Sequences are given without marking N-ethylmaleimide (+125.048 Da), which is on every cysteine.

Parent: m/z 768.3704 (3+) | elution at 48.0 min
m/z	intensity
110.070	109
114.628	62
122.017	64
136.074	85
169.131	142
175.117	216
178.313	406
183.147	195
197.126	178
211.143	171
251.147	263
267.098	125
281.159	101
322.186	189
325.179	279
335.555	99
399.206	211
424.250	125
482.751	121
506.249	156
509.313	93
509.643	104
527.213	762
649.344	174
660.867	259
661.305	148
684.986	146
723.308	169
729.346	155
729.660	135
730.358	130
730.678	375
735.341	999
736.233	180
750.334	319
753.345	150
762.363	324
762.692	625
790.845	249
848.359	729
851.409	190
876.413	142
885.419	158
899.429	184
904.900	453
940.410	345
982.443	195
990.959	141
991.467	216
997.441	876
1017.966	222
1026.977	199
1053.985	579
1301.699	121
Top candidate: VPLNALDDQNSGDLSDHIHSR
Posterior probability: 99%
PTMs: none
Calculated mass: 2302.0938 Da
Share of listed intensity explained: 56%
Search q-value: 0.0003
Protein: Proteophosphoglycan ppg4 (FGENESH: predicted gene_6.49, A0A0K3CJA1)
Protein positions: 73-93
Protein's organism: Rhodotorula toruloides
Order not fixed by the main ion series: D8-D13, S15-D16, H17-I18, H19-S20
Labelled peaks: 110.07 immonium H; 169.13 a2; 175.12 y1; 183.15 int(PL-CO); 197.13 b2; 211.14 int(PL); 251.15 int(HI); 325.18 y5++; 399.21 y3; 424.25 b4; 482.75 y8++; 649.34 y5; 735.34 y20+++; 762.36 precursor-H2O+++; 762.69 precursor-NH3+++; 790.85 y14++; 848.36 y15++; 851.41 y7; 904.90 y16++; 940.41 y17++; 997.44 y18++; 1053.99 y19++

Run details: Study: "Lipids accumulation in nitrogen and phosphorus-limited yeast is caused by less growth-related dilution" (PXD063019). Organisms in this study: Yarrowia lipolytica and Rhodotorula toruloides. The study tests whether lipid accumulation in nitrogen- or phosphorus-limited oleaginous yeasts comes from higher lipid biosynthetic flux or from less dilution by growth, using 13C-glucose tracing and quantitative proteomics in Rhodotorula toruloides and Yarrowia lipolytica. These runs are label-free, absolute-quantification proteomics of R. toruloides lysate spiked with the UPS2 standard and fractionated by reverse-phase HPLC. Recorded for this sample: strain: IFO0880; material: cells; method: label-free data-dependent acquisition, Orbitrap Fusion Lumos. The peptides come from proteins digested with trypsin. Fragmentation was carried out by HCD.